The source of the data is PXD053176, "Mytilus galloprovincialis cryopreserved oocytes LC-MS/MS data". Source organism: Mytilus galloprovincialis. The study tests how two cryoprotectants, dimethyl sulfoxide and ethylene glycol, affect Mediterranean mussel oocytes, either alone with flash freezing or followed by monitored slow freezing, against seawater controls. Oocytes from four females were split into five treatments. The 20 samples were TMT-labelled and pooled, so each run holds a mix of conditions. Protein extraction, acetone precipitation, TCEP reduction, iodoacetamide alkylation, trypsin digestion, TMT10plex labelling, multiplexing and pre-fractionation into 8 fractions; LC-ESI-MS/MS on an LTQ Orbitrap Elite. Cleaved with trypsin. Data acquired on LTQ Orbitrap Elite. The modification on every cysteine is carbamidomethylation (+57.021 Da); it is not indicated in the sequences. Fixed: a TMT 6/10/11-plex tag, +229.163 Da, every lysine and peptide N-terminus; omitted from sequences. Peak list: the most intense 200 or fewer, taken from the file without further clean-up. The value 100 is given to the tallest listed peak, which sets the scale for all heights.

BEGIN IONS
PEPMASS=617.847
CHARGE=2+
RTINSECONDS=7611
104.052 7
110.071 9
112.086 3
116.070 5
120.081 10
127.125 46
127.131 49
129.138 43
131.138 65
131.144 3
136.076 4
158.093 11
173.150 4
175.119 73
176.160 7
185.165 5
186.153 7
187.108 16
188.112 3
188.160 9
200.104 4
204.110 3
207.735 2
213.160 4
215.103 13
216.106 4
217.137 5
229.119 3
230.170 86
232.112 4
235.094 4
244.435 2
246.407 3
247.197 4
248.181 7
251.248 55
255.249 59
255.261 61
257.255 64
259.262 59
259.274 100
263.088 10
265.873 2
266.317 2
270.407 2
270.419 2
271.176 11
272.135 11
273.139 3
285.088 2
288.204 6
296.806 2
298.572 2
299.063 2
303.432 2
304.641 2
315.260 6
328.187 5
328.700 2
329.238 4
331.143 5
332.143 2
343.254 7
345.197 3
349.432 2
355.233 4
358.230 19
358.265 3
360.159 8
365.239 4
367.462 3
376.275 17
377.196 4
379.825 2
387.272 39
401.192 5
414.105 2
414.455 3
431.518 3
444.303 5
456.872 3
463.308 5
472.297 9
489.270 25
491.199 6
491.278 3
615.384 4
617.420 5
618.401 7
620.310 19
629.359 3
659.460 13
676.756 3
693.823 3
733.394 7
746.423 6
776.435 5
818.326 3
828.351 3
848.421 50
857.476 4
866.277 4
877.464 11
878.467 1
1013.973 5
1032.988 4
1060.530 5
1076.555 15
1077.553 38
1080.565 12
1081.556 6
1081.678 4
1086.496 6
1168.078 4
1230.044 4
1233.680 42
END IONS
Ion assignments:
ion	m/z
y1+	175.119
y2+	288.204
y3+	387.272
y5+	615.384
y6+	746.423
y7+	877.464
b1+	358.230
b2+	489.270
b3+	620.310
b4+	733.394
b5+	848.421
y1-NH3+	158.093
y2-NH3+	271.176
internal IDV	328.187
internal MID	360.159
internal MMID	491.199
Imm-M	104.052
Imm-R-NH3	112.086
tag ion	230.170
reporter	127.125
reporter	127.131
reporter	129.138
reporter	131.138
reporter	131.144
y7+ isotope	878.467
Likeliest peptide: QMMIDVLR, probability 99%
Modifications: only the fixed ones
Molecular formula: C50[13C]4H96N13[15N]O14S2
Monoisotopic mass: 1233.6776 Da
Bond coverage: 7 of 7
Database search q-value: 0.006
Order not shown by the fragments: none